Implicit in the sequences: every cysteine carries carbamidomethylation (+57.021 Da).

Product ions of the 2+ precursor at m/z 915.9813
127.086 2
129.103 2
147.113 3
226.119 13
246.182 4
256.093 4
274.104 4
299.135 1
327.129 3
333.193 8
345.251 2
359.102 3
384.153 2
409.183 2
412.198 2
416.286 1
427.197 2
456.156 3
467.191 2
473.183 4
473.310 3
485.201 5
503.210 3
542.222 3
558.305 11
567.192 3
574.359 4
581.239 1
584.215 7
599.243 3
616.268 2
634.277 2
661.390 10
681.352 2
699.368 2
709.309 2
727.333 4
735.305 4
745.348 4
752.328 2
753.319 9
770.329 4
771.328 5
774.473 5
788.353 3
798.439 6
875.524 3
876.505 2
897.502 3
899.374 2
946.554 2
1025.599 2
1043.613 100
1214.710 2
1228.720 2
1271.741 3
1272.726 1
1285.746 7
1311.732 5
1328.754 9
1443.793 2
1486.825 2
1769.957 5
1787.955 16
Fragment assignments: y11 = 1043.613, y7 = 661.390, y14 = 1328.754, b9-NH3 = 771.328, b6-H2O = 485.201, y8 = 774.473, y14-NH3 = 1311.732, b3-H2O = 256.093, y2 = 246.182, b3 = 274.104, y6 = 574.359, y5 = 473.310, y9 = 875.524, b7-H2O = 542.222, y13 = 1271.741, b8-H2O = 599.243, y1 = 147.113, b6 = 503.210, b4-H2O = 327.129, b9 = 788.353, y1-H2O = 129.103, y16 = 1486.825, y12 = 1214.710, y10 = 946.554, y3 = 345.251, y11-H2O = 1025.599, b5-H2O = 384.153, y13 iso1 = 1272.726, y4 = 416.286
Call: GDTAGTGGK(carb)PATLSTGAVVK, probability 90%
Molecular formula: C76H131N23O29
Calculated mass: 1829.9483 Da
Precursor error: -0.1 ppm
Matched intensity: 58%
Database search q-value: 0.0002
Protein match: Elongation factor P (efp, A0AB37VKU6)
Location: 144-163
Organism: Enterobacter cloacae
Neutral mass: 1829.948 Da
Residues the ladder does not order: G1-T3, G5-T6

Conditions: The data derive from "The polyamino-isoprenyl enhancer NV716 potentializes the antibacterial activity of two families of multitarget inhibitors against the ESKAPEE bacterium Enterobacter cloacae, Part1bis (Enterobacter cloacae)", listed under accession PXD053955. Sample source (organism): Enterobacter cloacae. Cleavage enzyme: trypsin. For these measurements the instrument was Q Exactive Plus. Processing: isotope clusters collapsed and converted to charge 1; other peaks left as measured.